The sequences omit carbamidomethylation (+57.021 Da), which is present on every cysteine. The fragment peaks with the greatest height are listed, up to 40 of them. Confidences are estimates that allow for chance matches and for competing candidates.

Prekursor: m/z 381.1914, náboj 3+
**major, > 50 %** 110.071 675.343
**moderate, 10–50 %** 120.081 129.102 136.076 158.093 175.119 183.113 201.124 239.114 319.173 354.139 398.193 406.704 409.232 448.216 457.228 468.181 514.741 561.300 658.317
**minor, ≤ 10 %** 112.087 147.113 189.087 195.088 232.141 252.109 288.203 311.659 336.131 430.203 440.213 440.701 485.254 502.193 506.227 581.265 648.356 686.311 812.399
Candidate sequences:
1. LDTHNLESGR (very strong)
Modifications: none; Chemical formula: C46H76N16O18; Theoretical neutral mass: 1140.5523 Da; Precursor error: +0.0 ppm; Protein match: Semaphorin-3D (SEMA3D, O95025); Residues: 171-180; Organism: Homo sapiens; Precursor neutral mass: 1140.552 Da; Residues the ladder does not order: none
Matched peaks: 110.071 imm. H | 112.087 imm. R-NH3 | 158.093 y1-NH3 | 175.119 y1 | 201.124 a2 | 232.141 y2 | 239.114 int(TH) | 252.109 int(HN) | 319.173 y3 | 336.131 int(DTH-H2O) | 354.139 int(DTH) | 398.193 y7-NH3 2+ | 406.704 y7 2+ | 430.203 y4-H2O | 448.216 y4 | 457.228 y8 2+ | 468.181 int(DTHN) | 506.227 y9-NH3 2+ | 514.741 y9 2+ | 561.300 y5 | 581.265 b5 | 658.317 y6-NH3 | 675.343 y6 | 812.399 y7

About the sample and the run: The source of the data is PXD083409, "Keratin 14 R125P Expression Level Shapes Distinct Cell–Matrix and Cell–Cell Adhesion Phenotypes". The sample originates from Homo sapiens. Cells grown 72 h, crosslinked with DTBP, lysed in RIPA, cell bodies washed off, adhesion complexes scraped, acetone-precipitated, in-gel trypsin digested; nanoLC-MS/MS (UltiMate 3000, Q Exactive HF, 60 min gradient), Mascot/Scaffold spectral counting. Conditions of this sample: material: integrin adhesion complexes from keratinocytes; time: 72 h culture; extract: DTBP-crosslinked integrin adhesion complex isolation, in-gel trypsin digestion. The proteins were cleaved with trypsin. The instrument in this experiment was Q Exactive HF.